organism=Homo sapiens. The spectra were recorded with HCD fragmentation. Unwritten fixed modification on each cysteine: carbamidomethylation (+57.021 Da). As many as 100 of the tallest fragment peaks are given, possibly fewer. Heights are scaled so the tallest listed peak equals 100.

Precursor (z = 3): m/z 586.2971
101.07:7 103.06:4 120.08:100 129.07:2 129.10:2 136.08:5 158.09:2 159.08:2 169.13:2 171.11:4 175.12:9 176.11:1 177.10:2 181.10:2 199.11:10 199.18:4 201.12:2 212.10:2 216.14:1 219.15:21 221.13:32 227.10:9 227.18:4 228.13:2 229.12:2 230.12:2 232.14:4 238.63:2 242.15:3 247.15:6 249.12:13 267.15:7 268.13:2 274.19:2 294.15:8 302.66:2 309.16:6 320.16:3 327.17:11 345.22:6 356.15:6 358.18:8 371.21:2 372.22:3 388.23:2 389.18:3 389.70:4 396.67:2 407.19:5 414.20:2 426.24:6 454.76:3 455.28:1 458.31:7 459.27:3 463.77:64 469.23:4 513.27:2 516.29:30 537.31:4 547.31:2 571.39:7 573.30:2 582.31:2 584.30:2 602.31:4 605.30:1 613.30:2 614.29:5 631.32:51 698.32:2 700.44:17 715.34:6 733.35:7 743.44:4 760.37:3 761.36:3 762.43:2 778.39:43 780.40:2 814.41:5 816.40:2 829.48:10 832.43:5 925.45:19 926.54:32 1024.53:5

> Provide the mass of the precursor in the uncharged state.
From (m/z − 1.00728) × 3 we get 1755.869 Da.

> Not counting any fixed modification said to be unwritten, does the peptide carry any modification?
Yes, the peptide carries deamidation on N11.

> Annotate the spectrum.
175.12 y1 +R, 274.19 y2 +V, 388.23 y3 +N, 459.27 y4 +A, 516.29 y5 +G, 631.32 y6 +N[+0.9840], 778.39 y7 +F, 389.70 y7²⁺, 925.45 y8 +F, 1024.53 y9 +V, 249.12 b2 +TF, 320.16 b3 +A, 407.19 b4 +S, 605.30 b6 +PT, 733.35 b7 +Q, 832.43 b8 +V, 158.09 y1-NH3, 371.21 y3-NH3, 614.29 y6-NH3, 761.36 y7-NH3, 389.18 b4-H2O, 715.34 b7-H2O, 814.41 b8-H2O, 221.13 a2, 129.07 internal GA, 159.08 internal AS, 171.11 internal PT-CO, 181.10 internal PT-H2O, 199.11 internal PT, 212.10 internal TQ-H2O, 219.15 internal VF-CO, 228.13 internal QV, 230.12 internal TQ, 247.15 internal VF, 309.16 internal PTQ-H2O, 327.17 internal PTQ, 414.20 internal SPTQ, 426.24 internal PTQV, 101.07 immonium Q, 120.08 immonium F

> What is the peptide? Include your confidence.
- TFASPTQVFFN[+0.9840]GANVR | 99%

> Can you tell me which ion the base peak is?
For m/z 120.08, the assignment is immonium F: the immonium ion of phenylalanine.

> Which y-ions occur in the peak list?
y1, y2, y3, y4, y5, y6, y7, y8 and y9.

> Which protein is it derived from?
ATP synthase F(1) complex subunit delta, mitochondrial (ATP5F1D, P30049), residues 41 to 56.